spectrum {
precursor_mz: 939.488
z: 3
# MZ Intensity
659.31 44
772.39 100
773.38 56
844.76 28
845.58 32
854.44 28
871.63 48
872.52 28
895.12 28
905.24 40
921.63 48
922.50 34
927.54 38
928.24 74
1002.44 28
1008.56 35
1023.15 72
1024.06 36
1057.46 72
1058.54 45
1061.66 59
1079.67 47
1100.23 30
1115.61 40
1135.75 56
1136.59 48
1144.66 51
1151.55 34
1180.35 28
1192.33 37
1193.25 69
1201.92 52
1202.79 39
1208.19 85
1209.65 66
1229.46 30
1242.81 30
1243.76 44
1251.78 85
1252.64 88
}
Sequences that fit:
1) STLITDGNSPINLFNTAN[Deamidated]GIIGGMVPAK (0.55)
Precursor neutral mass: 2815.442 Da
Assignments:
659.31 y(7)
772.39 y(8)
773.38 y(8) 13C
844.76 b(16)^2
1023.15 b(20)^2
1057.46 y(11)
1058.54 y(11) 13C
1079.67 b(21)^2
1151.55 y(23)^2
1201.92 y(24)^2 or b(24)^2
1229.46 y(13)
1242.81 b(25)-H2O^2
1251.78 b(25)^2

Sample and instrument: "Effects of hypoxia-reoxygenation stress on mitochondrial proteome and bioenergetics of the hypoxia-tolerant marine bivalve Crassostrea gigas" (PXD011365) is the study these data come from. The biological material was derived from Magallana gigas. Recorded for this sample: material: gill mitochondria; extract: phosphoprotein-enriched mitochondrial proteins. Protease: trypsin. The fragment scans are low resolution (about ±0.5 m/z).